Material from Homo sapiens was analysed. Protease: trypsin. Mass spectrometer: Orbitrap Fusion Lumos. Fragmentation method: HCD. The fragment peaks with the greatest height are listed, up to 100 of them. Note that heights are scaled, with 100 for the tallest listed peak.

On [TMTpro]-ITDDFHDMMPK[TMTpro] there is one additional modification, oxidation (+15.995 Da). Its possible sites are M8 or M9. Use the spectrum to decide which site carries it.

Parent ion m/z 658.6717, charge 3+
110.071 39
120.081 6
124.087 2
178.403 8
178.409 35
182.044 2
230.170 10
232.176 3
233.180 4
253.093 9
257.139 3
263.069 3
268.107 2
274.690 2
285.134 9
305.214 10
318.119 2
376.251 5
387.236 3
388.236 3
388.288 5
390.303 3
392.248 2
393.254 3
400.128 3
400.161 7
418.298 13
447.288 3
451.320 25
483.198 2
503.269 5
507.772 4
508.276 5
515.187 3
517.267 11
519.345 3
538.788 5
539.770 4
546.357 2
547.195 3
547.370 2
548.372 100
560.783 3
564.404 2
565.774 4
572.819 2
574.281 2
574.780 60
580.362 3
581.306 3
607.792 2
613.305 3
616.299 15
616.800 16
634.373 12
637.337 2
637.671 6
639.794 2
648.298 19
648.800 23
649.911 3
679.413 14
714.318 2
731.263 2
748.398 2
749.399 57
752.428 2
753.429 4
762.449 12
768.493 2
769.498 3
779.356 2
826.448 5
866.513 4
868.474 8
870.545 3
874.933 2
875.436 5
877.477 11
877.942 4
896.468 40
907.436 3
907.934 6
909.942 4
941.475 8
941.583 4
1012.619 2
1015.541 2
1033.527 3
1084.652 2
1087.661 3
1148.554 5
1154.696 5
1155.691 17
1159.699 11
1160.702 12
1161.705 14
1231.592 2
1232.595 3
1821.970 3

The peptide is [TMTpro]-ITDDFHDM[Oxidation]MPK[TMTpro]; the site is M8. Placement on M8 fits b8²⁺ at 648.298 and y3 at 679.413; placement on M9 does not.

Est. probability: 99%
Assigned peaks:
451.320: y1
548.372: y2
274.690: y2²⁺
679.413: y3
826.448: y4
941.475: y5
539.770: y6²⁺
613.305: y7²⁺
418.298: b1
519.345: b2
634.373: b3
749.399: b4
896.468: b5
1033.527: b6
517.267: b6²⁺
1148.554: b7
574.780: b7²⁺
648.298: b8²⁺
762.449: y4-CH4SO
877.477: y5-CH4SO
507.772: y6-CH4SO²⁺
581.306: y7-CH4SO²⁺
565.774: b7-H2O²⁺
1231.592: b8-CH4SO
390.303: a1
868.474: a5
637.337: p-CH4SO³⁺
253.093: internal-HD
257.139: internal-FH-CO
263.069: internal-DM[Oxidation]
285.134: internal-FH
400.128: internal-HDM[Oxidation]
400.161: internal-DFH
515.187: internal-DDFH
547.195: internal-FHDM[Oxidation]
110.071: H immonium
120.081: F immonium
305.214: tag ion
648.800: b8²⁺+i
1232.595: b8-CH4SO+i